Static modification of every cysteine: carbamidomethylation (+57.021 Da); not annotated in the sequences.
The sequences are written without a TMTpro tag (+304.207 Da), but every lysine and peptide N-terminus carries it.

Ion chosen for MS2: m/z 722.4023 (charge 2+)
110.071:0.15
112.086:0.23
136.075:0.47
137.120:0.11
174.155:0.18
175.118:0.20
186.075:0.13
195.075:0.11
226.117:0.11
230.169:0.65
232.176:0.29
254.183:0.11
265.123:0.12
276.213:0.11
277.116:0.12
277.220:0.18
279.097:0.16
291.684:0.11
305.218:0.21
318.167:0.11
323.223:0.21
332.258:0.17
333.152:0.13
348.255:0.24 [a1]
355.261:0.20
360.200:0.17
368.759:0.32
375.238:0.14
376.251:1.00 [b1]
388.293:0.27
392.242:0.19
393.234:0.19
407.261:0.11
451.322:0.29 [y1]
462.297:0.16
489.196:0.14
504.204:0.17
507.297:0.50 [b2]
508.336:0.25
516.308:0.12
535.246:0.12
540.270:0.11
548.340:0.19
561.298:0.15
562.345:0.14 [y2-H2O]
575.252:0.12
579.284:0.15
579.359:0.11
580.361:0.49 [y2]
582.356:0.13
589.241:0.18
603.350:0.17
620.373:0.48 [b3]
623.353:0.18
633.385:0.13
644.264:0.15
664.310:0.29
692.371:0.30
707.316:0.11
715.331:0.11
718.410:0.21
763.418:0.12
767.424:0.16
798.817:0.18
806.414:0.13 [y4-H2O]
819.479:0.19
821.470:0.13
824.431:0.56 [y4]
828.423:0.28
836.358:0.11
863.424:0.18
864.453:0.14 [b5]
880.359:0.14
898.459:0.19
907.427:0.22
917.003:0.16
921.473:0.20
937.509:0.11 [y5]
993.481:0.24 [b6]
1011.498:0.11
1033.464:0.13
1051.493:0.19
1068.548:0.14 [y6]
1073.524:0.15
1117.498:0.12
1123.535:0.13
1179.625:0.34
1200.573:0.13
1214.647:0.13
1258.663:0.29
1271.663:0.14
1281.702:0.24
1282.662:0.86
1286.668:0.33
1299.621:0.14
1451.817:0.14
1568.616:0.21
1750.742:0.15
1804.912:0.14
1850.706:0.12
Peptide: AMLEN(+0.98)EK (95%)
Formula: C50[13C]14H108N10[15N]4O20S
Calculated monoisotopic mass: 1442.7936 Da
Explained intensity: 22%
Source protein: Moesin (MSN, P26038)
Position in protein: 321-327
Organism: Homo sapiens
Order taken from the database: E4-N5

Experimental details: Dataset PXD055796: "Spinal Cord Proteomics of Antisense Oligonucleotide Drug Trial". Taxonomy: Homo sapiens. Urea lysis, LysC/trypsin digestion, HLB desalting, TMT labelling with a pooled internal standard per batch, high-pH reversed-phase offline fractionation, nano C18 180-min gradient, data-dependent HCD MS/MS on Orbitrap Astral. Protein digestion was performed with trypsin. Measured on Orbitrap Astral (HCD).